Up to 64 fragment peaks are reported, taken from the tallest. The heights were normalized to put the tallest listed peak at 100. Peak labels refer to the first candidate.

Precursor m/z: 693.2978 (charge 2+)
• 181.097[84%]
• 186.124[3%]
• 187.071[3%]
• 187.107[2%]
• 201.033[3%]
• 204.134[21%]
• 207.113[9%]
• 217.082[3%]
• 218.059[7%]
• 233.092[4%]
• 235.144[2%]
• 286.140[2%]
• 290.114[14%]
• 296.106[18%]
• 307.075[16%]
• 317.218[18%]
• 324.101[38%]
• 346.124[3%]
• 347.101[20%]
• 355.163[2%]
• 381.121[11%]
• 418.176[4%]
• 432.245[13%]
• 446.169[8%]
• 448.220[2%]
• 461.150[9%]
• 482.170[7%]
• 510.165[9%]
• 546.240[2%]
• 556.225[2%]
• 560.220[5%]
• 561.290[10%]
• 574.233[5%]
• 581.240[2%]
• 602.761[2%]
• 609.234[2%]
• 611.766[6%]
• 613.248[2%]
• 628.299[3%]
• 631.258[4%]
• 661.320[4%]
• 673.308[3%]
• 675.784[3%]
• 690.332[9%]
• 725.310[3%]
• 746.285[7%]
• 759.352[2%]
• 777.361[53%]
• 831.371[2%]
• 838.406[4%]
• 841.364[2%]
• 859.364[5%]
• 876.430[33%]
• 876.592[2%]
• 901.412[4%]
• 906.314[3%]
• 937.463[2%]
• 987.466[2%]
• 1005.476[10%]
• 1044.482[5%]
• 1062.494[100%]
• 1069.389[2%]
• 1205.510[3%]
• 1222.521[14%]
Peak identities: 204.134 = y2 +GK; 317.218 = y3 +I; 432.245 = y4 +D; 561.290 = y5 +E; 690.332 = y6 +E; 777.361 = y7 +S; 876.430 = y8 +V; 1005.476 = y9 +E; 1062.494 = y10 +G; 1222.521 = y11 +C(cam); 611.766 = y11^2+; 324.101 = b2 +YC(cam); 381.121 = b3 +G; 510.165 = b4 +E; 609.234 = b5 +V; 186.124 = y2-H2O; 187.107 = y2-NH3; 673.308 = y6-NH3; 759.352 = y7-H2O; 987.466 = y9-H2O; 1044.482 = y10-H2O; 602.761 = y11-H2O^2+; 296.106 = a2; 482.170 = a4; 581.240 = a5; 187.071 = int(GE); 217.082 = int(SE); 218.059 = int(C(cam)G); 286.140 = int(GEV); 346.124 = int(SEE); 347.101 = int(C(cam)GE); 446.169 = int(C(cam)GEV); 461.150 = int(SEED)
Peptide matches: {"YC(cam)GEVSEEDIGK": "high, 99%"}
Formula: C57H88N14O24S | Backbone bonds with an ion: 10 of 11 | Protein: Aspartate--tRNA(Asp/Asn) ligase (aspS, O67589) | Organism: Aquifex aeolicus | Neutral mass: 1384.581 Da | Order not shown by the fragments: G11-K12

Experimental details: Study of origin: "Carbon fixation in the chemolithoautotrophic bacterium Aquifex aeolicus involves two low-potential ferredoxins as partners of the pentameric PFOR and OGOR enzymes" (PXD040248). Sample: Aquifex aeolicus. Sample conditions: strain: VF5; material: cells; medium: SME mineral medium with thiosulfate under H2/CO2; time: late exponential phase; extract: total protein extract (5% SDS), S-Trap digestion. Digestion was done with trypsin. How were the spectra acquired? On Q Exactive, using HCD.